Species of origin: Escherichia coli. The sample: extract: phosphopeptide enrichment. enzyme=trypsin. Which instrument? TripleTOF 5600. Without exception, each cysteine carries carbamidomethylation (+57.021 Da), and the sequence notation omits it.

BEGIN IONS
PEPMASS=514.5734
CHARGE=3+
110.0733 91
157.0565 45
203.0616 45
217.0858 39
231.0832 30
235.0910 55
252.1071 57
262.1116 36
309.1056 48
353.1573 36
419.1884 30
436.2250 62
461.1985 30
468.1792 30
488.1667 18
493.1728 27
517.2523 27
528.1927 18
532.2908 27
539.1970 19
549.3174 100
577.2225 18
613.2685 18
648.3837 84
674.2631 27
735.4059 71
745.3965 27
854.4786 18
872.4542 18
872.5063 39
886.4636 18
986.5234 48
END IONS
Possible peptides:
1. SDDTHNHSVLFNR (prob. 90%)
Mods: none; Chemical formula: C64H96N22O23; Matched intensity: 43%; Protein match: Xaa-Pro aminopeptidase (pepP, P15034); Position in protein: 68-80; Species: Escherichia coli; Neutral mass: 1540.698 Da; Residues whose order the peaks leave open: S1-H5, N6-H7, F11-R13
Ion assignments: 110.0733 immonium H | 353.1573 int THN | 436.2250 y3+ | 532.2908 y4-NH3+ | 549.3174 y4+ | 648.3837 y5+ | 735.4059 y6+ | 854.4786 y7-H2O+ | 986.5234 y8+